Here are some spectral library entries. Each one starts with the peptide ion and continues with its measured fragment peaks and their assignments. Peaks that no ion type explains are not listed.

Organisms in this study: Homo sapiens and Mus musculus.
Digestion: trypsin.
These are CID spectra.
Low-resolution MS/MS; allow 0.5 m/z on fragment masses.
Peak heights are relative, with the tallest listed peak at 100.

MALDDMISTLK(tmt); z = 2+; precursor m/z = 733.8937
376.3 <65> y1 | 489.3 <45> y2 |
490.3 <6> y2 M+1 | 546.2 <6> b5 |
590.3 <28> y3 | 632.9 <7> y9^2+ |
659.5 <12> y4-18 or y10-18^2+ | 677.4 <100> y4 |
724.9 <14> precursor-18^2+ | 772.1 <10> b7-18 |
790.4 <70> y5 or b7 | 877.2 <10> b8 |
921.6 <6> y6 | 960.5 <16> b9-18 |
978.3 <8> b9 | 1036.6 <9> y7 |
1073.5 <19> b10-18 | 1091.7 <19> b10 |
1151.5 <6> y8
Estimated confidence: 0.99